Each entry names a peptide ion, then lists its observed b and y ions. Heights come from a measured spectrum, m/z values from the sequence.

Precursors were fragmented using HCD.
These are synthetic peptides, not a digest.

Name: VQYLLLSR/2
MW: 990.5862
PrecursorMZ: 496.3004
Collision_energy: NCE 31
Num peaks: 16
175.119 15 y1
228.134 49 b2
244.663 1 y4++
262.151 9 y2
375.235 17 y3
382.737 1 y6++
391.198 7 b3
446.766 1 y7++
488.319 24 y4
504.282 2 b4
601.403 27 y5
617.366 1 b5
730.450 1 b6
764.466 100 y6
817.482 1 b7
892.525 7 y7

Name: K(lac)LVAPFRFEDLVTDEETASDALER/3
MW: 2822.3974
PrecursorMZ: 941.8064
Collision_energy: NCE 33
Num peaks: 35
175.119 38 y1
304.162 11 y2
314.207 72 b2
413.276 84 b3
417.246 8 y3
442.771 3 b7++
484.313 24 b4
488.283 65 y4
580.827 3 b9++
603.310 23 y5
638.340 50 b10++
690.342 65 y6
694.882 13 b11++
744.417 3 b12++
761.379 67 y7
852.454 3 b14++
862.427 95 y8
884.535 4 b7
981.496 7 b16++
991.469 64 y9
1120.512 48 y10
1160.646 10 b9
1170.553 43 y20++
1206.072 34 y21++
1235.539 57 y11
1255.606 56 y22++
1275.673 80 b10
1312.148 7 y23++
1336.586 100 y12
1388.757 47 b11
1435.655 15 y13
1487.826 37 b12
1548.739 11 y14
1663.766 3 y15
1703.900 6 b14

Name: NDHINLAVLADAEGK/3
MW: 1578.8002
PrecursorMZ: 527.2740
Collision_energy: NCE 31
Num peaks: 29
147.113 75 y1
184.072 4 b3++
204.134 65 y2
260.124 14 y5++
295.643 1 y6++
297.635 7 b5++
352.185 15 y7++
354.177 16 b6++
389.696 11 b7++
404.214 46 y4
437.237 18 y9++
439.230 12 b8++
480.220 21 b4
519.241 58 y5
531.291 3 b10++
588.804 1 b11++
590.278 100 y6
594.263 60 b5
607.343 2 y12++
703.362 99 y7
707.347 84 b6
717.355 2 b14++
733.386 6 y14++
778.384 78 b7
802.430 41 y8
873.468 8 y9
877.453 41 b8
986.552 1 y10
1061.574 1 b10

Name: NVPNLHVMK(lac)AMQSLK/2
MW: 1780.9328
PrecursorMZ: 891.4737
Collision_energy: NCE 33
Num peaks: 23
147.113 32 y1
214.119 26 b2
260.197 15 y2
311.171 8 b3
347.229 29 y3
475.287 9 y4
606.328 17 y5
622.828 14 y10++
675.357 17 b6
677.365 25 y6
679.370 9 y11++
736.392 7 y12++
774.426 9 b7
784.918 100 y13++
877.481 21 y7
1008.522 72 y8
1107.590 66 y9
1176.619 9 b10
1244.649 56 y10
1357.733 7 y11
1471.776 9 y12
1522.750 8 b13
1568.829 32 y13

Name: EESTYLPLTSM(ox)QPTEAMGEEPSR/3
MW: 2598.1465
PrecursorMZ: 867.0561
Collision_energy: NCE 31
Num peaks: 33
175.119 26 y1
259.092 28 b2
262.151 3 y2
309.148 1 y5++
346.124 12 b3
359.204 51 y3
403.179 9 y7++
447.172 4 b4
488.246 28 y4
602.269 20 y11++
610.235 13 b5
617.289 10 y5
674.310 91 y6
723.320 5 b6
739.816 1 y13++
805.351 35 y7
833.856 1 y15++
876.388 36 y8
938.924 41 y17++
995.466 5 y18++
1005.431 17 y9
1034.504 2 b9
1106.478 13 y10
1121.536 3 b10
1127.522 3 y20++
1203.531 100 y11
1268.572 2 b11
1331.590 18 y12
1396.630 1 b12
1478.625 3 y13
1565.657 1 y14
1666.705 3 y15
1876.842 1 y17

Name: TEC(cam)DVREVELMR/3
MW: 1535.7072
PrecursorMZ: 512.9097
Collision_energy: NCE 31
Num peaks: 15
175.119 49 y1
231.098 28 b2
306.159 5 y2
388.702 1 y6++
391.128 1 b3
419.243 12 y3
466.753 12 y7++
506.155 1 b4
516.287 62 y8++
548.286 16 y4
559.743 1 b9++
573.800 14 y9++
653.816 100 y10++
718.337 37 y11++
776.397 6 y6

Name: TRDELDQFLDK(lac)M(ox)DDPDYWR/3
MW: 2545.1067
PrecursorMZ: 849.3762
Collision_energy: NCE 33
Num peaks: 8
175.119 98 y1
524.262 28 y3
730.337 36 b6
736.341 100 y5
858.395 47 b7
966.395 16 y7
1005.464 24 b8
1233.575 34 b10